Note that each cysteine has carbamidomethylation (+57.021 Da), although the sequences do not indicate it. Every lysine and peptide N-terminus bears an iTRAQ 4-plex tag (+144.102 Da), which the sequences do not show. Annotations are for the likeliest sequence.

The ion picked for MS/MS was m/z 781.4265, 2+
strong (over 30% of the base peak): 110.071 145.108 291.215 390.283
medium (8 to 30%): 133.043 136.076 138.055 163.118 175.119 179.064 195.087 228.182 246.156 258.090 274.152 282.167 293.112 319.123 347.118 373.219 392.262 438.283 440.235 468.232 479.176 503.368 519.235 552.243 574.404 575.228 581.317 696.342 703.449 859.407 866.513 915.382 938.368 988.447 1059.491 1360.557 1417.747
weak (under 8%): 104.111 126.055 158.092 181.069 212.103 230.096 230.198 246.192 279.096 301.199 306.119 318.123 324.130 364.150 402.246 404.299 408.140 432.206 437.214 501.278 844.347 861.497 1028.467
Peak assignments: 291.215 = y1 +K | 390.283 = y2 +V | 503.368 = y3 +I | 574.404 = y4 +A | 703.449 = y5 +E | 866.513 = y6 +Y | 282.167 = b1 +H | 468.232 = b3 +GE | 581.317 = b4 +I | 696.342 = b5 +D | 859.407 = b6 +Y | 988.447 = b7 +E | 1059.491 = b8 +A | 440.235 = a3 | 279.096 = internal-DY | 293.112 = internal-YE | 364.150 = internal-YEA | 408.140 = internal-DYE | 479.176 = internal-DYEA | 110.071 = immonium H | 136.076 = immonium Y | 145.108 = whole tag
Putative IDs: {"HGEIDYEAIVK": "99%"}
Intensity explained: 54%; Backbone bonds with an ion: 9 of 10; Protein's organism: Mus musculus; Stretches of unproven order: G2-E3

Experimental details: Organism of origin: Mus musculus. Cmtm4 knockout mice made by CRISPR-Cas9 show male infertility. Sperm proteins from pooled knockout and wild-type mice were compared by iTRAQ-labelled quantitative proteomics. Experimental condition: material: sperm; itraq mix: Cmtm4 knockout and wild type. Enzyme: trypsin. Measured on Q Exactive.